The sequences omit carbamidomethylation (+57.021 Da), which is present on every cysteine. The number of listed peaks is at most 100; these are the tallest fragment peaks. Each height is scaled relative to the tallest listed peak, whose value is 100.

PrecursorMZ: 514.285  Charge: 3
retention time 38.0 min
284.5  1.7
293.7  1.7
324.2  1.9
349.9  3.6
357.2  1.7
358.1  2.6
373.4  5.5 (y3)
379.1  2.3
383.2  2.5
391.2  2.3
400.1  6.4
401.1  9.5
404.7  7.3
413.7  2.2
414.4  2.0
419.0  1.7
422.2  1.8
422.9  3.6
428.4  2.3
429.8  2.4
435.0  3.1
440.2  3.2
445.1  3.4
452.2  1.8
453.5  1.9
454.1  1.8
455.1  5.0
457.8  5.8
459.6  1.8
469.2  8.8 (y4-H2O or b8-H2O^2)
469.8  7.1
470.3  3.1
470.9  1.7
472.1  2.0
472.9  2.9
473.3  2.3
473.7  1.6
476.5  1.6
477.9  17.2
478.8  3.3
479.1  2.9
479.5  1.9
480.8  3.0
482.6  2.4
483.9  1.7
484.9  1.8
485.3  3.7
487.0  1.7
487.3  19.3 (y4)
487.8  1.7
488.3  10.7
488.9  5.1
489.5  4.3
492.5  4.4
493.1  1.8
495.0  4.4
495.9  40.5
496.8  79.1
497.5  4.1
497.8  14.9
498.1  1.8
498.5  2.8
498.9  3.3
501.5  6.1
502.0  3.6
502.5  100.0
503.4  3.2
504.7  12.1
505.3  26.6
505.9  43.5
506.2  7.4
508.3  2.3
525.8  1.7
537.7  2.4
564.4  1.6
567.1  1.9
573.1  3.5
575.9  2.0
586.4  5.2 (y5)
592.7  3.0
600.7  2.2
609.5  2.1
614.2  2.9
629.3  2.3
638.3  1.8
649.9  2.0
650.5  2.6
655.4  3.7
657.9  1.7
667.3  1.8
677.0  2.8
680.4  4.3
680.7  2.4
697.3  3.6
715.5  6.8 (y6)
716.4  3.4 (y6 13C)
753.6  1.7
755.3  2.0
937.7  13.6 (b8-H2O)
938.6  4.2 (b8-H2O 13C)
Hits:
- ELVKDLQEVNTPR (very strong)
Mods: none; Elemental formula: C66H113N19O23; Cleavages seen: 4 of 12; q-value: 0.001

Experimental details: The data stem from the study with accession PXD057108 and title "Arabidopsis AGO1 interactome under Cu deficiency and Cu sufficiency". Species of origin: Arabidopsis thaliana. Recorded for this sample: strain: Col-0; material: seedlings; time: 12 days growth; extract: Strep-Tactin affinity purification of TST-AGO1 complexes. Protease: trypsin. Spectra were recorded on Orbitrap Fusion using CID fragmentation. Expect fragment mass errors of up to 0.5 m/z.